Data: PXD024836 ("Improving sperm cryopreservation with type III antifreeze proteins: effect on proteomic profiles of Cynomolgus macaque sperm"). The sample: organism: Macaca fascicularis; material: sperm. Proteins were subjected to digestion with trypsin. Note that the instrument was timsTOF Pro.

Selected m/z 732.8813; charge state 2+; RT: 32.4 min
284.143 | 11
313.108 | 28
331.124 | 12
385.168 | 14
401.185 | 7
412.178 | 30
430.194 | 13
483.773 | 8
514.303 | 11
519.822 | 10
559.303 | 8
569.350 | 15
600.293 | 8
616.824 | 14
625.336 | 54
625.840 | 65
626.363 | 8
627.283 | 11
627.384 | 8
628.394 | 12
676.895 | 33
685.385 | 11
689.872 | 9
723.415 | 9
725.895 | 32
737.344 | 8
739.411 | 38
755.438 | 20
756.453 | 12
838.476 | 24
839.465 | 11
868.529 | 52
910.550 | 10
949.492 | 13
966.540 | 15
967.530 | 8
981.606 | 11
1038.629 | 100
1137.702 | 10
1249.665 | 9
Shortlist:
1. SQPWQVLVASHGR | 0.75
Fragment matches:
284.143 | 11 = ?
313.108 | 28 = ?
331.124 | 12 = ?
385.168 | 14 = ?
401.185 | 7 = ?
412.178 | 30 = ?
430.194 | 13 = ?
483.773 | 8 = y9++
514.303 | 11 = ?
519.822 | 10 = ?
559.303 | 8 = ?
569.350 | 15 = ?
600.293 | 8 = ?
616.824 | 14 = y11-NH3++
625.336 | 54 = y11++
625.840 | 65 = y11++ isotope
626.363 | 8 = ?
627.283 | 11 = b5
627.384 | 8 = ?
628.394 | 12 = ?
676.895 | 33 = ?
685.385 | 11 = ?
689.872 | 9 = ?
723.415 | 9 = ?
725.895 | 32 = ?
737.344 | 8 = ?
739.411 | 38 = y7
755.438 | 20 = ?
756.453 | 12 = ?
838.476 | 24 = y8
839.465 | 11 = ?
868.529 | 52 = ?
910.550 | 10 = ?
949.492 | 13 = y9-NH3
966.540 | 15 = y9
967.530 | 8 = ?
981.606 | 11 = ?
1038.629 | 100 = ?
1137.702 | 10 = ?
1249.665 | 9 = y11